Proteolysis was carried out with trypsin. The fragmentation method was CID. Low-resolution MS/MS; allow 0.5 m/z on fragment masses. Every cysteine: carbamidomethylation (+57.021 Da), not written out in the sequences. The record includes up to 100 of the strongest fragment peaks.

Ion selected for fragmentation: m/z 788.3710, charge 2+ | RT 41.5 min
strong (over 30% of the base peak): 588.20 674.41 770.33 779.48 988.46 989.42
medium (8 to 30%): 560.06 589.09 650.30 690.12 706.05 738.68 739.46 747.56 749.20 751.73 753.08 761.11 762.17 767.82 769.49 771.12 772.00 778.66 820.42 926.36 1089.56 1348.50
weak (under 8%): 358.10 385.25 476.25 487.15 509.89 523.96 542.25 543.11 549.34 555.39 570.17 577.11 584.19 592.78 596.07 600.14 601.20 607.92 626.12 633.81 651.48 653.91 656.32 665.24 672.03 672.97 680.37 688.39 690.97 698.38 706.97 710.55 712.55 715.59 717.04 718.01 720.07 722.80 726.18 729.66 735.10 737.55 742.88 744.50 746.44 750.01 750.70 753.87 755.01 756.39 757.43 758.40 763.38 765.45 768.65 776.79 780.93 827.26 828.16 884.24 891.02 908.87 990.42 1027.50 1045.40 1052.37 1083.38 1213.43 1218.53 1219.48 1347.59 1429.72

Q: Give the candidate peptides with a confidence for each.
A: DIEETPAAVTDASEK (99%)

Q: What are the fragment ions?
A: b3 at 358.10 | b4 at 487.15 | y5 at 549.34 | b5-H2O at 570.17 | b5 at 588.20 | b5 isotope at 589.09 | y6 at 650.30 | y6 isotope at 651.48 | y13^2 at 674.41 | y7 at 749.20 | y7 isotope at 750.01 | b7 at 756.39 | precursor-H2O^2 at 779.48 | y8 at 820.42 | b8 at 827.26 | b9 at 926.36 | y10 at 988.46 | y10 isotope at 989.42 | b10 at 1027.50 | y11 at 1089.56 | b12 at 1213.43 | y12 at 1218.53 | y12 isotope at 1219.48 | y13 at 1347.59 | b14 at 1429.72